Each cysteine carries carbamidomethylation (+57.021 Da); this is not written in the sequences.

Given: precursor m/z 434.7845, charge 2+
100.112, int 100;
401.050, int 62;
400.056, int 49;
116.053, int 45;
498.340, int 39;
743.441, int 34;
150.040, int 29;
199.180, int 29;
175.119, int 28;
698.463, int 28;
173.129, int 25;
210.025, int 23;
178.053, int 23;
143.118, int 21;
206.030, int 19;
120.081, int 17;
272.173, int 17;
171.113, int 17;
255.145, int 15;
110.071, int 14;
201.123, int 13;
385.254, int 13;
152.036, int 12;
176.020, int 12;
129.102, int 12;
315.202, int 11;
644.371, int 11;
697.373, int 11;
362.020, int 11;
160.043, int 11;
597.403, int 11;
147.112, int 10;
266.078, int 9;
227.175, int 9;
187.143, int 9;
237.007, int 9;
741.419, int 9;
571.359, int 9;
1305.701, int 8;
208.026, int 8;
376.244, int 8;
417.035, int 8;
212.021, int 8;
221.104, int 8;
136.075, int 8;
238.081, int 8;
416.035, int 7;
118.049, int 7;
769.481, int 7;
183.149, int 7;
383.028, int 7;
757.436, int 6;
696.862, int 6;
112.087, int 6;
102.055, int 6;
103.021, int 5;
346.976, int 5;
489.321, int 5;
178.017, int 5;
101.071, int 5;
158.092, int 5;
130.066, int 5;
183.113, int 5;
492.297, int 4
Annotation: 175.119 is y1; 272.173 is y2; 385.254 is y3; 498.340 is y4; 597.403 is b6; 158.092 is y1-NH3; 255.145 is y2-NH3; 112.087 is imm(R-NH3)
Assignment: TGLVLLPR
Certainty: fairly high, 90%
Cleavages seen: 4 of 7
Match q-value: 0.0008
Source protein: Isoform 2 of Transmembrane gamma-carboxyglutamic acid protein 1 (PRRG1, O14668-2)
Location: 57-64
Precursor neutral mass: 867.554 Da
Order not shown by the fragments: T1-V4

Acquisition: Digested with trypsin. The instrument used was Orbitrap Fusion. Fragments with a clear isotope pattern were recalculated as singly charged ions.